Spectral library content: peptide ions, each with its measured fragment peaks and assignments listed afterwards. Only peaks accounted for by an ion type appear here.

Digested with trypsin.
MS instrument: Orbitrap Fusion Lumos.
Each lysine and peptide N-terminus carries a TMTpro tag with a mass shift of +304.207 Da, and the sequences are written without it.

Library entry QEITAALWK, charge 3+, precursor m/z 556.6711
637.399;100 (y2+)
451.320;97 (y1+)
562.315;83 (b2+)
918.520;55 (b6+)
758.436;42 (b4-H2O+)
847.483;36 (b5+)
675.399;34 (b3+)
159.091;28 (imm(W))
310.690;28 (y2-NH3++)
776.447;25 (b4+)
433.273;24 (b1+)
750.482;17 (y3+)
1031.605;10 (b7+)
829.473;9 (b5-H2O+)
305.214;7 (tag ion)
647.404;6 (a3+)
197.128;5 (internal IT-H2O)
821.521;5 (y4+)
534.320;5 (a2+)
319.204;4 (y2++)
890.524;4 (a6+)
244.129;4 (internal TAA)
620.373;3 (y2-NH3+)
819.491;3 (a5+)
748.453;2 (a4+)
892.560;2 (y5+)
545.289;2 (b2-NH3+)
405.279;2 (a1+)
993.607;2 (y6+)
215.139;1 (internal IT)
1003.614;1 (a7+)
Confidence: very high

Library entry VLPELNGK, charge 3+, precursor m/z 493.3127
517.366;100 (b2+)
743.462;57 (b4+)
404.282;57 (b1+)
508.341;39 (y2+)
622.384;30 (y3+)
605.357;19 (y3-NH3+)
227.102;12 (internal PE)
376.287;11 (a1+)
451.319;11 (y1+)
305.214;10 (tag ion)
715.467;9 (a4+)
718.442;6 (y4-NH3+)
199.108;5 (internal PE-CO)
489.372;4 (a2+)
735.467;4 (y4+)
856.544;3 (b5+)
847.484;3 (y5-NH3+)
340.186;2 (internal LPE)
228.134;2 (internal LN)
472.771;2 (y6-NH3++)
472.280;1 (y6-H2O++)
614.420;1 (b3+)
828.549;1 (a5+)
Confidence: high

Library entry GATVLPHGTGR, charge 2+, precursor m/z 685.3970
746.472;100 (b5+)
633.387;88 (b4+)
624.322;82 (y6+)
676.885;56 (p-NH3++)
607.294;42 (y6-NH3+)
676.393;39 (p-H2O++)
534.320;38 (b3+)
737.404;26 (y7+)
1008.559;23 (y10+)
390.209;21 (y4+)
362.236;21 (b1+)
405.280;20 (a2+)
836.476;19 (y8+)
519.305;18 (b8++)
615.378;17 (b4-H2O+)
937.519;17 (y9+)
433.273;16 (b2+)
720.377;14 (y7-NH3+)
490.799;13 (b7++)
305.215;11 (tag ion)
Confidence: very high

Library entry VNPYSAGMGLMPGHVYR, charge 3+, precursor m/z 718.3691
518.325;100 (b2+)
728.382;64 (y6+)
1029.527;27 (y9+)
859.422;22 (y7+)
993.530;16 (b7+)
364.695;15 (y6++)
404.282;15 (b1+)
1217.589;14 (y11+)
778.440;13 (b4+)
1375.659;11 (y13+)
1181.591;8 (b9+)
972.505;8 (y8+)
847.461;7 (b5-H2O+)
631.329;7 (y5+)
1288.626;7 (y12+)
711.356;7 (y6-NH3+)
865.471;6 (b5+)
1160.567;6 (y10+)
391.208;6 (internal PGHV)
292.140;6 (internal PGH)
437.249;5 (y3+)
338.181;5 (y2+)
936.510;5 (b6+)
750.445;4 (a4+)
287.658;4 (y4++)
554.271;3 (internal PGHVY)
175.118;3 (y1+)
574.309;3 (y4+)
615.377;3 (b3+)
110.071;3 (imm(H))
216.097;2 (internal SAG)
246.090;2 (internal GMG)
1124.568;2 (b8+)
918.497;2 (b6-H2O+)
1294.676;2 (b10+)
842.399;2 (y7-NH3+)
237.134;1 (internal HV)
837.477;1 (a5+)
557.283;1 (y4-NH3+)
1358.637;1 (y13-NH3+)
1012.503;1 (y9-NH3+)
Confidence: very high

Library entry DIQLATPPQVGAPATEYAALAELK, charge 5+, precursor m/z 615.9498
451.320;100 (y1+)
661.383;71 (b3+)
564.404;45 (y2+)
693.446;31 (y3+)
764.483;31 (y4+)
946.552;29 (b6+)
533.325;28 (b2+)
420.241;28 (b1+)
845.503;24 (b5+)
136.075;24 (imm(Y))
774.467;20 (b4+)
323.171;14 (internal PPQ)
550.297;14 (internal PPQVGA)
928.543;10 (b6-H2O+)
479.260;10 (internal PPQVG)
877.569;8 (y5+)
422.240;7 (internal PPQV)
399.187;7 (internal PATE)
270.144;6 (internal ATP)
633.288;6 (internal PATEYA)
252.134;5 (internal ATP-H2O)
226.118;5 (internal PQ)
201.087;5 (internal AE)
1019.644;4 (y7+)
185.128;4 (internal LA)
918.560;4 (a6+)
305.215;4 (tag ion)
242.149;3 (internal IQ)
235.108;3 (internal YA)
256.165;3 (internal AAL)
Confidence: very high